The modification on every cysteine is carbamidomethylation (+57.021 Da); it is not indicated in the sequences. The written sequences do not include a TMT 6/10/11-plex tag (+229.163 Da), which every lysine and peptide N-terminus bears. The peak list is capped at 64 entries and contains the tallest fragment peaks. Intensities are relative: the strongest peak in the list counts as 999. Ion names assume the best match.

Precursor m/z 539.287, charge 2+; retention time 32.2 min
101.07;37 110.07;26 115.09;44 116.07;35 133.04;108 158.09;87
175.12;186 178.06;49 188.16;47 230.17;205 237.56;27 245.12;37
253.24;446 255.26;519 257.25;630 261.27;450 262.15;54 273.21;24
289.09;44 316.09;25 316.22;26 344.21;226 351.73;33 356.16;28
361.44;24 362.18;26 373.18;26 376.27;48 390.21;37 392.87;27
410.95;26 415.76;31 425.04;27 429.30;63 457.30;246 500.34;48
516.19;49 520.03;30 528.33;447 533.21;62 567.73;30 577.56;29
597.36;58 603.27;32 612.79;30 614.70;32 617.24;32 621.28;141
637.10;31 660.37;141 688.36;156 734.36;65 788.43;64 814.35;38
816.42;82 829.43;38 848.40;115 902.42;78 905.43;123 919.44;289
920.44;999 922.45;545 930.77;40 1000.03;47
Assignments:
175.12	y1
262.15	y2
390.21	y3
621.28	y5
734.36	y6
344.21	b1
457.30	b2
528.33	b3
688.36	b4
816.42	b5
158.09	y1-NH3
245.12	y2-NH3
373.18	y3-NH3
533.21	y4-NH3
603.27	y5-H2O
316.22	a1
429.30	a2
500.34	a3
660.37	a4
788.43	a5
101.07	Imm-Q
133.04	Imm-C(cam)
230.17	intact tag
Peptide matches:
1. NLACQSR, 99%
PTMs: only the fixed ones
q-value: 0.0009
From protein: Uncharacterized protein (MGAL_10B042003, A0A8B6BYF3)
Protein positions: 63-69
Organism: Mytilus galloprovincialis

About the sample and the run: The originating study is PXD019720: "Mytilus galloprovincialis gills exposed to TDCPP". The sample was sourced from Mytilus galloprovincialis. Sample details: run type: fraction series; material: gills; mixed conditions: control, solvent control (acetone) and TDCPP 10 µg/L at 7 and 28 days; extract: high pH reversed-phase peptide fraction; fraction: fraction 5. Digest: trypsin. These spectra were measured on LTQ Orbitrap Elite.